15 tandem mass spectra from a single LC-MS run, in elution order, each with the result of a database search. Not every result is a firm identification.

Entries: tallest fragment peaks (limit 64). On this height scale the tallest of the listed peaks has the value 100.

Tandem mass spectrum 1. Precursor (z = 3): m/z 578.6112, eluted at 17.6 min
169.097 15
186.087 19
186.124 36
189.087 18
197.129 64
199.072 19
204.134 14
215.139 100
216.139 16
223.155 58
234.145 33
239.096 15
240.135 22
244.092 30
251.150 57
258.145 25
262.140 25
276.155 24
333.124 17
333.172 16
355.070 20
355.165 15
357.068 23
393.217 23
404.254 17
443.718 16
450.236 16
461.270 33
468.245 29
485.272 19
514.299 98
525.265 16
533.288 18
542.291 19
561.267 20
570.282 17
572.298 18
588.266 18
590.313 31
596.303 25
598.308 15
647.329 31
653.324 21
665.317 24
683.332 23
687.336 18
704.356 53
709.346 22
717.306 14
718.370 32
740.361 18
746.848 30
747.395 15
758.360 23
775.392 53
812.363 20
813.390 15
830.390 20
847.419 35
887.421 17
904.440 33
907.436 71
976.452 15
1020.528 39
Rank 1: none found

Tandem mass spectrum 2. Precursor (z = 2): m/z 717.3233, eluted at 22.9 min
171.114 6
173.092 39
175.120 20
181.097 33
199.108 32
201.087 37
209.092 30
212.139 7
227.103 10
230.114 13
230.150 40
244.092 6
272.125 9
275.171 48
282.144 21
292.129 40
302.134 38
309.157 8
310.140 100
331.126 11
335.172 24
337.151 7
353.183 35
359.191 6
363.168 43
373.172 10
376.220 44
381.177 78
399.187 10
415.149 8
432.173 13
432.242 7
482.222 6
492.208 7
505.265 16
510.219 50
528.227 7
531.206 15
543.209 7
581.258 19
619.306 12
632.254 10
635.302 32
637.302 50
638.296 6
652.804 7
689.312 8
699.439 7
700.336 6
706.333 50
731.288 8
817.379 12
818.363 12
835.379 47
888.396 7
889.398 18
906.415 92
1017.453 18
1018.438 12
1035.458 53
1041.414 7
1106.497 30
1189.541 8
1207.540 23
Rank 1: EPTAEAESNETKQ 75%
Annotated peaks: {"173.092": "int. TA", "199.108": "a2", "201.087": "int. AE", "209.092": "b2-H2O", "212.139": "int. TK-H2O", "227.103": "b2", "230.150": "int. TK", "244.092": "int. NE", "272.125": "int. AEA", "275.171": "y2", "302.134": "int. TAE", "310.140": "b3-H2O", "331.126": "int. ESN", "359.191": "y3-NH3", "373.172": "int. TAEA", "376.220": "y3", "381.177": "b4-H2O", "399.187": "b4", "432.173": "int. SNET", "505.265": "y4", "510.219": "b5-H2O", "528.227": "b5", "581.258": "b6-H2O", "619.306": "y5", "652.804": "y12++", "689.312": "y6-NH3", "706.333": "y6", "817.379": "y7-H2O", "818.363": "y7-NH3", "835.379": "y7", "888.396": "y8-H2O", "889.398": "y8-NH3", "906.415": "y8", "1017.453": "y9-H2O", "1018.438": "y9-NH3", "1035.458": "y9", "1106.497": "y10", "1189.541": "y11-H2O", "1207.540": "y11"}

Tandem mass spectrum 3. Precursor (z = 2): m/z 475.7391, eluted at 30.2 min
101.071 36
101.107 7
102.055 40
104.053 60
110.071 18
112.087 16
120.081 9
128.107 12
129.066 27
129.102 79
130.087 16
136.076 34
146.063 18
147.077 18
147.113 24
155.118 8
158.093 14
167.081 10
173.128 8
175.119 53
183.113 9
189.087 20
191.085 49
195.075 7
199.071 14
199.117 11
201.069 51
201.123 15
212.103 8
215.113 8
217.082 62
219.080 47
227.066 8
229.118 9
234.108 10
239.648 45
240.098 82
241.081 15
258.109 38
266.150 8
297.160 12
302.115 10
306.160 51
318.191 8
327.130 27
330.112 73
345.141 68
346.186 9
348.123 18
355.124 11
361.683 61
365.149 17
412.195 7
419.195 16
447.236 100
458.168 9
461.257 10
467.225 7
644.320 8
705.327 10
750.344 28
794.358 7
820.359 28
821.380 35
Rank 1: KASIEDMR as its M+1 isotope 60%
Annotated peaks: {"101.107": "a1", "102.055": "imm(E)", "104.053": "imm(M)", "112.087": "imm(R-NH3)", "158.093": "y1-NH3", "175.119": "y1", "183.113": "b2-NH3", "306.160": "y2", "644.320": "b6", "750.344": "y6", "821.380": "y7"}

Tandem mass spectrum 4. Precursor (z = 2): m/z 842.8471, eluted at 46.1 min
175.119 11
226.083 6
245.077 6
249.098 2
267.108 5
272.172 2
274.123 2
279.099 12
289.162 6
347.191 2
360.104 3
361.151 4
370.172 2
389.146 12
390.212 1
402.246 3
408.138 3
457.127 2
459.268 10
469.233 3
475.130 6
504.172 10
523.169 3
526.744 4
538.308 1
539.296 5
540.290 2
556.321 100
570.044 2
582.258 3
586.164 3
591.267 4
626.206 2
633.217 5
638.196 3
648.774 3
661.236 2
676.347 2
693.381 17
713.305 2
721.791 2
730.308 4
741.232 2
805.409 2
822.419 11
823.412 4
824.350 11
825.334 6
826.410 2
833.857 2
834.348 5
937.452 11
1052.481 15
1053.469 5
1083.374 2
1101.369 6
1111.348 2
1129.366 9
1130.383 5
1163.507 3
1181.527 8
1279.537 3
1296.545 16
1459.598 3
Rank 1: GN[Ammonia-loss]AYDEDDEHPGLNR 70%
Annotated peaks: {"175.119": "y1", "226.083": "b3", "245.077": "int. DE", "249.098": "int. EH-H2O", "267.108": "int. EH", "279.099": "int. YD", "289.162": "y2", "360.104": "int. DED", "361.151": "a4", "389.146": "b4", "402.246": "y3", "408.138": "int. YDE", "459.268": "y4", "469.233": "y8++", "475.130": "int. DEDD", "504.172": "b5", "523.169": "int. YDED", "526.744": "y9++", "539.296": "y5-NH3", "556.321": "y5", "582.258": "y10-H2O++", "591.267": "y10++", "633.217": "b6", "648.774": "y11++", "676.347": "y6-NH3", "693.381": "y6", "721.791": "y12-NH3++", "730.308": "y12++", "822.419": "y7", "937.452": "y8", "1052.481": "y9", "1129.366": "b10", "1163.507": "y10-H2O", "1181.527": "y10", "1296.545": "y11", "1459.598": "y12"}

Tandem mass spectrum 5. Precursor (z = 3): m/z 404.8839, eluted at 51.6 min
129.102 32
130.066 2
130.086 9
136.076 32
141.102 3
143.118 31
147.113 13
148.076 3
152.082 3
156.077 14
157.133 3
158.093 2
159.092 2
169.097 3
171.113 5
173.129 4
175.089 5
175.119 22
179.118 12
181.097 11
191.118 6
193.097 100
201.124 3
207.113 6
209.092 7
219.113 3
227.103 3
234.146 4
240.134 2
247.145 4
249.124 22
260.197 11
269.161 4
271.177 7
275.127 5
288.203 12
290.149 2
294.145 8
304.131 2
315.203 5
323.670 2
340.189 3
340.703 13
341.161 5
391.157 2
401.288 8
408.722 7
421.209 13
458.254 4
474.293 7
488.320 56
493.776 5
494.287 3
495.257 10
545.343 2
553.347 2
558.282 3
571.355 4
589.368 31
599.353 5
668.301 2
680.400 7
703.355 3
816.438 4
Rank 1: EPAVIH[Carbamidomethyl]FQSK 35%
Annotated peaks: {"129.102": "y1-H2O", "130.086": "y1-NH3", "147.113": "y1", "209.092": "b2-H2O", "227.103": "b2", "234.146": "y2", "408.722": "y6++", "458.254": "y7++", "493.776": "y8++", "703.355": "y5", "816.438": "y6"}

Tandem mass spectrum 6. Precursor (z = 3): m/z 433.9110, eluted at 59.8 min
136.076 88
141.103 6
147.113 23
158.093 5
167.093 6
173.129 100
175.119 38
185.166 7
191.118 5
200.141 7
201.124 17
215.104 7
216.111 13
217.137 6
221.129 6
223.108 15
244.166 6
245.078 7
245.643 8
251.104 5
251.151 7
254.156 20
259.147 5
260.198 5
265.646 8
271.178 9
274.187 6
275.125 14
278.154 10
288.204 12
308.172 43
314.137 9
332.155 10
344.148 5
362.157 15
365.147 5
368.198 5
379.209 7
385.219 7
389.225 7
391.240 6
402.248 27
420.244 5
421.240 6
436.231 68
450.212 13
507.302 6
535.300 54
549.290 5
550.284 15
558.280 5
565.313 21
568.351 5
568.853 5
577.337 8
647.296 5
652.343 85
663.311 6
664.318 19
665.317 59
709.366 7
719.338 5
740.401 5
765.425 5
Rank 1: [Carbamidomethyl]-IHQVISYNLR 45%; or IH[Carbamidomethyl]QVISYNLR 25%
The fragments leave the site open.
Annotated peaks, taking the likeliest candidate: {"136.076": "imm(Y)", "158.093": "y1-NH3", "173.129": "int. IS-CO", "175.119": "y1", "201.124": "int. IS", "223.108": "int. SY-CO", "251.104": "int. SY", "259.147": "b4-H2O++", "271.178": "y2-NH3", "288.204": "y2", "308.172": "b2", "365.147": "int. SYN", "385.219": "y3-NH3", "402.248": "y3", "436.231": "b3", "507.302": "a4", "535.300": "b4", "565.313": "y4", "652.343": "y5", "765.425": "y6"}

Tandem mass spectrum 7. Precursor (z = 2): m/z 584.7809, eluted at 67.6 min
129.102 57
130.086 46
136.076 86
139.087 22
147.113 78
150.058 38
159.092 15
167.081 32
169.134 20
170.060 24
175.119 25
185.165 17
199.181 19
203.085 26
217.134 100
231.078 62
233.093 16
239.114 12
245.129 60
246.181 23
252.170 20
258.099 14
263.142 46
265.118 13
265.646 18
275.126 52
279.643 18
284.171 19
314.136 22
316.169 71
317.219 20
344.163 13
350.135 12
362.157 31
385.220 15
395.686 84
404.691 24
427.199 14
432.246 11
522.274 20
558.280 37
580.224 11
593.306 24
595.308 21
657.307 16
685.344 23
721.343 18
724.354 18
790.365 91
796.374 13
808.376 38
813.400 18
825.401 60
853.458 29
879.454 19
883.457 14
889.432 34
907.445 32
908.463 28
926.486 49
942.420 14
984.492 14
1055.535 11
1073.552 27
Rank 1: [Delta:H(2)C(2)]-M[Oxidation]GLTEYDAVK 85%
Mods: an acetaldehyde adduct on the N-terminus and oxidation on M1
Annotated peaks: {"129.102": "y1-H2O", "130.086": "y1-NH3", "136.076": "imm(Y)", "147.113": "y1", "167.081": "b2-CH4SO", "203.085": "a2", "231.078": "b2", "246.181": "y2", "316.169": "a3", "317.219": "y3", "344.163": "b3", "350.135": "int. YDA", "404.691": "y7-NH3++", "427.199": "b4-H2O", "432.246": "y4", "595.308": "y5", "724.354": "y6", "808.376": "y7-NH3", "825.401": "y7"}

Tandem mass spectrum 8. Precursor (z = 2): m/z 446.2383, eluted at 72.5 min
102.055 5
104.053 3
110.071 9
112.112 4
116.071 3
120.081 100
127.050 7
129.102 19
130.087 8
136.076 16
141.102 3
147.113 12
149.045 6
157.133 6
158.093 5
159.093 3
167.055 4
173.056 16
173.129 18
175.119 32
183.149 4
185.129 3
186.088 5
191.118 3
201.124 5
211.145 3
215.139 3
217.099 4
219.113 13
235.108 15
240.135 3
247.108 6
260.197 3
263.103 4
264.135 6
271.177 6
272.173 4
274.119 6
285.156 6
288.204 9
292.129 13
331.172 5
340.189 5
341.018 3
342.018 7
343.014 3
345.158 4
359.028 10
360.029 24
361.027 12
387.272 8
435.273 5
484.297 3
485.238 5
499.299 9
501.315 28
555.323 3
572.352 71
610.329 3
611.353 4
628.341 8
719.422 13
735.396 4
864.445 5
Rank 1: GN[Deamidated]FANVIR 98%
Mods: deamidation on N2
Annotated peaks: {"120.081": "imm(F)", "158.093": "y1-NH3", "173.056": "b2", "175.119": "y1", "186.088": "int. AN", "191.118": "int. FA-CO", "219.113": "int. FA", "235.108": "int. N[Deamidated]F-CO", "263.103": "int. N[Deamidated]F", "271.177": "y2-NH3", "285.156": "int. ANV", "288.204": "y2", "292.129": "a3", "387.272": "y3", "501.315": "y4", "555.323": "y5-NH3", "572.352": "y5", "719.422": "y6"}

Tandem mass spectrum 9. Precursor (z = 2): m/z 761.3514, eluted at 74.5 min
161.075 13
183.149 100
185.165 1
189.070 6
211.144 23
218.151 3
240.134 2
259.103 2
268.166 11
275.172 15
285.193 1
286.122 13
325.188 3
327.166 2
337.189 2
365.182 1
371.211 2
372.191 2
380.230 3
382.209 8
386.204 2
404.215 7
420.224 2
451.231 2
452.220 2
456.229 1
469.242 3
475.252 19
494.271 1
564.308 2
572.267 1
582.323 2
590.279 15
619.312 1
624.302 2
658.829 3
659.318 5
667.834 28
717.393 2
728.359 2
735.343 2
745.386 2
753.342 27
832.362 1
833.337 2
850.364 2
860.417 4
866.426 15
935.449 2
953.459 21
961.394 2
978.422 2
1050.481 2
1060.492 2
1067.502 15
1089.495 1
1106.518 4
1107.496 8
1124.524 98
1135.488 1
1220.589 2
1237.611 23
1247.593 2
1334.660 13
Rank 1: unidentified

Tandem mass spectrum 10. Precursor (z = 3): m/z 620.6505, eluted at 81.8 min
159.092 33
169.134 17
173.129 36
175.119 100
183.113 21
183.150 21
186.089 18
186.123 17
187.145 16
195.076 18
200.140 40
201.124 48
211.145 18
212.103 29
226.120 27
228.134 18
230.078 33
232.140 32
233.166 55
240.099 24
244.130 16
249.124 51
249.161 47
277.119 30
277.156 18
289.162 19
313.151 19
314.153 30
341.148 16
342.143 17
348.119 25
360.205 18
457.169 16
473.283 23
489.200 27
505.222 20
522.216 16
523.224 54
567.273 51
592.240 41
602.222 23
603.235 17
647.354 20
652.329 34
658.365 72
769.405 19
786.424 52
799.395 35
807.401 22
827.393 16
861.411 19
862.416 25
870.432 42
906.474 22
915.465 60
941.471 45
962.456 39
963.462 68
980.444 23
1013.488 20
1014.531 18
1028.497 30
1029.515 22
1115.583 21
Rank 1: MSESPLVTVEQGQLQGR as its M+1 isotope 99%
Mods: none
Annotated peaks: {"175.119": "y1", "232.140": "y2", "348.119": "b3", "360.205": "y3", "473.283": "y4", "658.365": "y6", "769.405": "y7-NH3", "786.424": "y7", "827.393": "b8-H2O", "915.465": "y8", "1014.531": "y9", "1115.583": "y10"}

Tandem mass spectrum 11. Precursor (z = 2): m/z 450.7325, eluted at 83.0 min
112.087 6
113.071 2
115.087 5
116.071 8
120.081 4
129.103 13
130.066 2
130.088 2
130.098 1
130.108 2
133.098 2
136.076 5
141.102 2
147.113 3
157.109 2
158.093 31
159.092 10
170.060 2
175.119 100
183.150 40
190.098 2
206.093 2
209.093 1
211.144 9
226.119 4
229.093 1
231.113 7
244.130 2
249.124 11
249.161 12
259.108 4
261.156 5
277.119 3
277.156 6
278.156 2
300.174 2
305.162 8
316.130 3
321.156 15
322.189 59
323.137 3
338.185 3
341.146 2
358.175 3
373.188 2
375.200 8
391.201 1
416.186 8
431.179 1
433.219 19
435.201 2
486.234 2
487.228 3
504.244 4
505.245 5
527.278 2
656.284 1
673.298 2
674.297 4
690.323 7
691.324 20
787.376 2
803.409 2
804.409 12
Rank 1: PLWENNK 95%
Mods: none
Termini: one end was not made by the enzyme
Annotated peaks: {"129.103": "y1-H2O", "130.088": "y1-NH3", "147.113": "y1", "159.092": "imm(W)", "183.150": "a2", "211.144": "b2", "244.130": "y2-NH3", "261.156": "y2", "358.175": "y3-NH3", "375.200": "y3", "486.234": "y4-H2O", "504.244": "y4", "673.298": "y5-NH3", "690.323": "y5", "803.409": "y6"}

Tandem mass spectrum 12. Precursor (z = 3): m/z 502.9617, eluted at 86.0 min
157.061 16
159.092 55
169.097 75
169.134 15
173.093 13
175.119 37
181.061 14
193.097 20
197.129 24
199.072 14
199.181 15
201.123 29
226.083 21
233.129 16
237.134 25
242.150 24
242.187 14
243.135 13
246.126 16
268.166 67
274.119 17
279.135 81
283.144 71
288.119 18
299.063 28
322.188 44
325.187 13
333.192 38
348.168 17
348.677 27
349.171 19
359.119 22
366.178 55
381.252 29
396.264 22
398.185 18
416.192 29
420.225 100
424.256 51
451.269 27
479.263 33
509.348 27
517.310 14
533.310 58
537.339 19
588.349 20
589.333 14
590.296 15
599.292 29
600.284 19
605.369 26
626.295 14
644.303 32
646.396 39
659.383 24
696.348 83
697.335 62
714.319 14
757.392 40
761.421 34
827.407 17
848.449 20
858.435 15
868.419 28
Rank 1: IKPAVLQIEVHPY 99%
Mods: none
Termini: one end was not made by the enzyme
Annotated peaks: {"197.129": "b4-NH3++", "242.187": "b2", "279.135": "y2", "398.185": "y3-H2O", "416.192": "y3", "509.348": "b5", "537.339": "b10-H2O++", "626.295": "y5-H2O", "644.303": "y5", "757.392": "y6", "868.419": "y7-NH3"}

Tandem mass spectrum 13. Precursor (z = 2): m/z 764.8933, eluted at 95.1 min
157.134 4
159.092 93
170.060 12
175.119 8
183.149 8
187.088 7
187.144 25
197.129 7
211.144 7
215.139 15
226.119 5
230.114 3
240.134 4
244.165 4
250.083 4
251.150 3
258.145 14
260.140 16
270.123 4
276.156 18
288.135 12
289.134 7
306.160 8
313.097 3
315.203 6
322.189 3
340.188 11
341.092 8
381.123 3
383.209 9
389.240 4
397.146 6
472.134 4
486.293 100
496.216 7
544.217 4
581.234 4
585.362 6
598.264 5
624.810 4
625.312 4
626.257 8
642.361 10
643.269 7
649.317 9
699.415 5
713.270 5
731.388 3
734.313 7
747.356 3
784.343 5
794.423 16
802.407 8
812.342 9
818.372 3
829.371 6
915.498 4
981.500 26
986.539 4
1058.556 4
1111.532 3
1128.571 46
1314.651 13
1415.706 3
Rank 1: ITWFN[Ammonia-loss]GQNVPIEK 45%; or ITWFNGQ[Ammonia-loss]NVPIEK 20%; or ITWFNGQN[Ammonia-loss]VPIEK 5%
The fragments leave the site open.
Annotated peaks, taking the likeliest candidate: {"159.092": "imm(W)", "183.149": "int. PI-CO", "187.144": "a2", "197.129": "b2-H2O", "211.144": "int. PI", "215.139": "b2", "258.145": "y2-H2O", "260.140": "int. TW-CO", "270.123": "int. TW-H2O", "276.156": "y2", "288.135": "int. TW", "340.188": "int. PIE", "383.209": "b3-H2O", "389.240": "y3", "397.146": "int. N[Ammonia-loss]GQN", "486.293": "y4", "585.362": "y5", "649.317": "y11-NH3++", "981.500": "y9", "1128.571": "y10", "1314.651": "y11", "1415.706": "y12"}

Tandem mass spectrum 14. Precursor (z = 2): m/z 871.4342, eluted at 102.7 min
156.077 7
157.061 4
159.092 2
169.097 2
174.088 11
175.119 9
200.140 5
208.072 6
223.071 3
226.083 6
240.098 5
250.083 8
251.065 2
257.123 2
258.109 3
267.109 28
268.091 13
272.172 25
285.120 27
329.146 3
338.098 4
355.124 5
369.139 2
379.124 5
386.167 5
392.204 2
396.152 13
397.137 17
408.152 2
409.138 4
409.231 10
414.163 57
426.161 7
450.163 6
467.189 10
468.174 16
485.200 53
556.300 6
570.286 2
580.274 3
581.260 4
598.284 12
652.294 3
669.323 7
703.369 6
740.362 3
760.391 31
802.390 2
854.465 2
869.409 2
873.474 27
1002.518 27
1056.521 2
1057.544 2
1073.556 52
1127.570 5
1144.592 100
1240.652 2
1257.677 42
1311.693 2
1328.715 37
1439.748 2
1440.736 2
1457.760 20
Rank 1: [Acetyl]-NQEAIAAEIGFFHPR 45%
Annotated peaks: {"157.061": "b1", "175.119": "y1", "240.098": "int. QE-H2O", "257.123": "a2", "258.109": "int. QE", "267.109": "b2-H2O", "268.091": "b2-NH3", "272.172": "y2", "285.120": "b2", "329.146": "int. QEA", "386.167": "a3", "392.204": "y3-NH3", "396.152": "b3-H2O", "397.137": "b3-NH3", "409.231": "y3", "414.163": "b3", "467.189": "b4-H2O", "468.174": "b4-NH3", "485.200": "b4", "556.300": "y4", "570.286": "a5", "580.274": "b5-H2O", "581.260": "b5-NH3", "598.284": "b5", "652.294": "b6-NH3", "669.323": "b6", "703.369": "y5", "740.362": "b7", "760.391": "y6", "869.409": "b8", "873.474": "y7", "1002.518": "y8", "1056.521": "y9-NH3", "1073.556": "y9", "1127.570": "y10-NH3", "1144.592": "y10", "1240.652": "y11-NH3", "1257.677": "y11", "1311.693": "y12-NH3", "1328.715": "y12", "1439.748": "y13-H2O", "1440.736": "y13-NH3", "1457.760": "y13"}

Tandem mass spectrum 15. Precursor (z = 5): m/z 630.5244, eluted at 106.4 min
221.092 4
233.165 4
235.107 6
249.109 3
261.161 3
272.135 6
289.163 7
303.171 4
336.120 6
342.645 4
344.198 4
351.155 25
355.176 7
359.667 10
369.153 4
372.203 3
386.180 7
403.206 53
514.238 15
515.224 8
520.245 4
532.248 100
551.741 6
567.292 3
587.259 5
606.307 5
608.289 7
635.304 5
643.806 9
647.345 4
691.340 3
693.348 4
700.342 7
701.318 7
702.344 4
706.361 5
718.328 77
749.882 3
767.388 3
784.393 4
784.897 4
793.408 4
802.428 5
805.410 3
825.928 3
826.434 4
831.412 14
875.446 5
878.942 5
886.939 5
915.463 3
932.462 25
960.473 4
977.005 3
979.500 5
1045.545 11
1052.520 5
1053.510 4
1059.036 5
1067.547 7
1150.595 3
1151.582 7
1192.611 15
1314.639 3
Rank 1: IAYGDGVDKHTELVSWK[Carbamidomethyl]FITLWENNR 70%
Annotated peaks: {"221.092": "int. YG", "233.165": "int. FI-CO", "235.107": "int. AY", "261.161": "int. FI", "272.135": "y2-NH3", "289.163": "y2", "336.120": "int. YGD", "351.155": "y5-NH3++", "359.667": "y5++", "372.203": "int. WK[Carbamidomethyl]", "386.180": "y3-NH3", "403.206": "y3", "514.238": "y4-H2O", "515.224": "y4-NH3", "520.245": "b5", "532.248": "y4", "606.307": "int. SWK[Carbamidomethyl]F", "643.806": "b12++", "691.340": "b13-H2O++", "700.342": "b13++", "718.328": "y5", "749.882": "b14++", "784.393": "b15-H2O++", "784.897": "b15-H2O++ isotope", "793.408": "b15++", "825.928": "y12++", "826.434": "y12++ isotope", "831.412": "y6", "915.463": "y22+++", "932.462": "y7", "1045.545": "y8", "1052.520": "b18++", "1150.595": "b20-H2O++", "1192.611": "y9"}

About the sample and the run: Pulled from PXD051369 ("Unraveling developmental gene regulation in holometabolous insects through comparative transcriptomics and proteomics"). Species sampled: Bombyx mori. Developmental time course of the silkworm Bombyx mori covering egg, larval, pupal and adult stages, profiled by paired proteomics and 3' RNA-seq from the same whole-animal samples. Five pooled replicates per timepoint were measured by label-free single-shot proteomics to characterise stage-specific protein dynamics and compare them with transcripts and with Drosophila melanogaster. The sample: material: whole animal; time: egg, freshly laid (white); stage: egg. Digested with trypsin. The mass spectrometer used was Orbitrap Exploris 480, with HCD as the fragmentation method.